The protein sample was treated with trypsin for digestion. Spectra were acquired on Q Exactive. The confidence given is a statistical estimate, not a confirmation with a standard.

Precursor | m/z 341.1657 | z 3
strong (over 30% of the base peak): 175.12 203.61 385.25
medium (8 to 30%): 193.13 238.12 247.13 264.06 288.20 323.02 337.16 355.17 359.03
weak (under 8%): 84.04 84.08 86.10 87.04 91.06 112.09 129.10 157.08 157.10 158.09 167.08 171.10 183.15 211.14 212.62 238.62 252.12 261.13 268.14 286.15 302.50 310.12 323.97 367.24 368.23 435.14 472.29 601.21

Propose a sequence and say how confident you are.
ERS[Phospho]PSPLR 0.98

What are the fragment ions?
385.25 is y3+, 175.12 is y1+, 288.20 is y2+, 193.13 is y3++, 355.17 is b3-H3PO4+, 286.15 is b2+, 435.14 is b3-H2O+, 86.10 is imm(L/I), 368.23 is y3-NH3+, 268.14 is b2-H2O+, 84.04 is imm(E-H2O), 112.09 is imm(R-NH3), 310.12 is b5-H2O++, 158.09 is y1-NH3+, 367.24 is y3-H2O+, 211.14 is int. PL, 183.15 is int. PL-CO, 472.29 is y4+

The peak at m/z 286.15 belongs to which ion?
The ion at m/z 286.15 is b2+, corresponding to the first 2 residues (ER), charge 1+.